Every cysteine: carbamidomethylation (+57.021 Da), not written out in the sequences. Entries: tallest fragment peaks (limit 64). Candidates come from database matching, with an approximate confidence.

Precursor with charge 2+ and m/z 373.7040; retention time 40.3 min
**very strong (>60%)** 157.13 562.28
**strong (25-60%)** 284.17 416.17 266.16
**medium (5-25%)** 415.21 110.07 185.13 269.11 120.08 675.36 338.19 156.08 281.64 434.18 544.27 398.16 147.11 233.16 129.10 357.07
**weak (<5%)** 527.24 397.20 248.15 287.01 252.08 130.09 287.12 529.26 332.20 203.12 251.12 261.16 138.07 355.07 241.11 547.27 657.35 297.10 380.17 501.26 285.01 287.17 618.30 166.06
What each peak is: 147.11: y1; 284.17: y2; 415.21: y3; 562.28: y4; 281.64: y4^2; 675.36: y5; 338.19: y5^2; 185.13: b2; 332.20: b3; 129.10: y1-18; 130.09: y1-17; 266.16: y2-18; 397.20: y3-18; 544.27: y4-18; 157.13: a2; 233.16: int LF-28; 241.11: int MH-28; 261.16: int LF; 269.11: int MH; 416.17: int FMH; 529.26: int LFMH; 110.07: imm. H; 120.08: imm. F
Plausible peptides: {"ALFMHK": 0.99}
PTMs: none
Chemical formula: C35H55N9O7S
Calculated monoisotopic mass: 745.3945 Da
Precursor error: -1.4 ppm
Backbone bonds with an ion: 5 of 5
Precursor neutral mass: 745.393 Da

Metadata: Sample origin: Homo sapiens. The peptide ions were fragmented by HCD.